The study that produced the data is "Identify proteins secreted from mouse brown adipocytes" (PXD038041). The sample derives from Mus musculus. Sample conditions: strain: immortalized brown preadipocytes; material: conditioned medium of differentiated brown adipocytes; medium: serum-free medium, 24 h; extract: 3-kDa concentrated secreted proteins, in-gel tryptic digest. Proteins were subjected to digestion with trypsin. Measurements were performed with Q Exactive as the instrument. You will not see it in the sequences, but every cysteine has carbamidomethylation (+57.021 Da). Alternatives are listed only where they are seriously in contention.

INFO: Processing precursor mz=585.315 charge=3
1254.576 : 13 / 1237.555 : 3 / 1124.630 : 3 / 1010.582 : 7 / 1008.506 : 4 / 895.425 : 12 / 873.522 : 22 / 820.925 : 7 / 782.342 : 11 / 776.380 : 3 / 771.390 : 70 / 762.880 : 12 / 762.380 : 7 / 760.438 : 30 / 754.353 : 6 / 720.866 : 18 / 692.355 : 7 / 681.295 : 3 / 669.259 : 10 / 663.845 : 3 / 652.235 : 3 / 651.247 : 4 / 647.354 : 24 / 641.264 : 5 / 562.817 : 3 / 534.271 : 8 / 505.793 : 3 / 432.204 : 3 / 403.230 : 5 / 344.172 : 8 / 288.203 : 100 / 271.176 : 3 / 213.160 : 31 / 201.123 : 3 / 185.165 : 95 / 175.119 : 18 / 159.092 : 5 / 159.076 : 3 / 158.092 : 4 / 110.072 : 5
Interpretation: IVTGGSDNHLILMDLR (confidence 99%)
Modified residues: none
Calculated mass: 1752.9193 Da
Cleavages seen: 14 of 15
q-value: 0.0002
Taxon: Mus musculus
Measured neutral mass: 1752.923 Da
Order not shown by the fragments: S6-D7
Marked peaks:
* 110.072 = imm. H
* 158.092 = y1-NH3+
* 159.076 = internal-TG
* 175.119 = y1+
* 185.165 = a2+
* 201.123 = internal-VT
* 213.160 = b2+
* 271.176 = y2-NH3+
* 288.203 = y2+
* 403.230 = y3+
* 432.204 = b9-H2O++
* 505.793 = y8++
* 534.271 = y4+
* 562.817 = y9++
* 647.354 = y5+
* 663.845 = y11++
* 692.355 = y12++
* 720.866 = y13++
* 760.438 = y6+
* 762.380 = y14-H2O++
* 762.880 = y14-NH3++
* 771.390 = y14++
* 820.925 = y15++
* 873.522 = y7+
* 1010.582 = y8+
* 1124.630 = y9+